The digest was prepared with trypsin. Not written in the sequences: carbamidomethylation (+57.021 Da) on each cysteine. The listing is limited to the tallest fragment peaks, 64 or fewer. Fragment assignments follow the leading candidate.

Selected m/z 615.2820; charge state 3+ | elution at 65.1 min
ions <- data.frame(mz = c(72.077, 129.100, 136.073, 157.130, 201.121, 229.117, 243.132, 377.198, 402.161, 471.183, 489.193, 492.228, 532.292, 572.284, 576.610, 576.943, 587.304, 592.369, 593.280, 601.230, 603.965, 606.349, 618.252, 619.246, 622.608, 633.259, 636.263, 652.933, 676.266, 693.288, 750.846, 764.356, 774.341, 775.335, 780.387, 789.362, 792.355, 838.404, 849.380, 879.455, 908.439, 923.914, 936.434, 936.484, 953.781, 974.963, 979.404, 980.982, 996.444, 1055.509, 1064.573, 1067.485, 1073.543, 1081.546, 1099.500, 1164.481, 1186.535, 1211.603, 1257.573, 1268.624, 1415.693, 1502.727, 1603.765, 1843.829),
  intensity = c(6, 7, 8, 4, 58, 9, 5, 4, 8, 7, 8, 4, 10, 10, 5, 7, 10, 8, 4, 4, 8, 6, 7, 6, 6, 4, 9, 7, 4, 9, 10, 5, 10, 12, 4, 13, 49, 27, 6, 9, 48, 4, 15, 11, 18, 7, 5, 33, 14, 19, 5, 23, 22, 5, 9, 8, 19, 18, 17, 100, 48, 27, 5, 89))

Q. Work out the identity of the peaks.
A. y4 587.304, y6 +SD 789.362, y7 +F 936.434, y8 +Y 1099.500, y9 +S 1186.535, y10 +A 1257.573, y13^2 +GSV 750.846, b2 +DI 229.117, a2 201.121, precursor 1843.829, immonium Y 136.073

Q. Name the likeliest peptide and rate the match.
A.
  DIDGSVASYFSDHFQR [99%]

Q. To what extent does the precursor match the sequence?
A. From the calculated m/z, 615.2797, an error of +3.7 ppm follows.

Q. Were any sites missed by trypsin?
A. No, none.

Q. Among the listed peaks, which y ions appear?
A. y4, y6, y7, y8, y9, y10 and y13.

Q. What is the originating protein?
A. propanoyl-CoA C-acyltransferase (CPM_1362, A0A1R4A864), residues 48 to 63; it is shared, with other genes numbering 1.